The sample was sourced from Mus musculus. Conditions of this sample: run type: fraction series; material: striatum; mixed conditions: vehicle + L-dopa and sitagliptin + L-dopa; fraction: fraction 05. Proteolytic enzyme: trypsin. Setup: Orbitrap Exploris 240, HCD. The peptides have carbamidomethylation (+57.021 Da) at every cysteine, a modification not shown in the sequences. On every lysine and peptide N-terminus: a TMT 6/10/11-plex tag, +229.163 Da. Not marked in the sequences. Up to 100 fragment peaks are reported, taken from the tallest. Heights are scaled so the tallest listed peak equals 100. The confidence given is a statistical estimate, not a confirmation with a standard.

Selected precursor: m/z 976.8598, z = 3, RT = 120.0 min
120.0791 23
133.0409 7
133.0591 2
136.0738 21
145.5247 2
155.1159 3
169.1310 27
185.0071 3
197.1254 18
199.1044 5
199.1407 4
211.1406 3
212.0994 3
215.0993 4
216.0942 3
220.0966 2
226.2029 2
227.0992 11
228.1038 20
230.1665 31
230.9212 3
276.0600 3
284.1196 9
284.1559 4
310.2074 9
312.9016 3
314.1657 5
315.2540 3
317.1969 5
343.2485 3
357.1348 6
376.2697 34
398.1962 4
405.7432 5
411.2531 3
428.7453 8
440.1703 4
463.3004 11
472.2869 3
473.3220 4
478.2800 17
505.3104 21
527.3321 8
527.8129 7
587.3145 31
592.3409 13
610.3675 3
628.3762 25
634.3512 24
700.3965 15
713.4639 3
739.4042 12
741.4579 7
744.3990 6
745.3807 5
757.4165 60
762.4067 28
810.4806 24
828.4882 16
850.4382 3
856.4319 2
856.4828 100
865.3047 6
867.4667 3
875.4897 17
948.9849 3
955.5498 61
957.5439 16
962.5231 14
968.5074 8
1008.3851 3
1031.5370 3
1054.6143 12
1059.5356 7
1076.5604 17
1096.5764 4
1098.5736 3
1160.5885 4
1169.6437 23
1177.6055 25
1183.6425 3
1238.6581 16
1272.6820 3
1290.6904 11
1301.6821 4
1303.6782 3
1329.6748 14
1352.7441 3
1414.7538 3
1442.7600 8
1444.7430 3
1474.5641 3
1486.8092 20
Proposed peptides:
- IEDLGVVVDCLPVLTNSLQEEK, probability 0.99
Modified residues: only the fixed ones | Mass error: -12.1 ppm | Bonds covered: 20 of 21 | Protein match: KATNB1-like protein 1 (Katnbl1, Q9CWJ3) | Protein positions: 182-203 | Stretches of unproven order: P12-V13
Explained peaks: 133.0409 is C(cam) immonium, 169.1310 is int(PV-CO), 197.1254 is int(PV), 199.1407 is int(VV), 211.1406 is int(LP), 215.0993 is int(VD), 216.0942 is int(TN), 230.1665 is tag ion, 276.0600 is int(DC), 310.2074 is int(LPV), 314.1657 is int(VVD), 315.2540 is a1, 343.2485 is b1, 376.2697 is y1, 411.2531 is int(PVLT), 472.2869 is b2, 505.3104 is y2, 587.3145 is b3, 634.3512 is y3, 700.3965 is b4, 739.4042 is b5-H2O, 744.3990 is y4-H2O, 745.3807 is y4-NH3, 757.4165 is b5, 762.4067 is y4, 828.4882 is a6, 856.4828 is b6, 875.4897 is y5, 955.5498 is b7, 962.5231 is y6, 1054.6143 is b8, 1059.5356 is y7-NH3, 1076.5604 is y7, 1160.5885 is y8-NH3, 1169.6437 is b9, 1177.6055 is y8, 1272.6820 is y9-H2O, 1290.6904 is y9, 1301.6821 is a10, 1329.6748 is b10, 1414.7538 is a11, 1442.7600 is b11, 1486.8092 is y11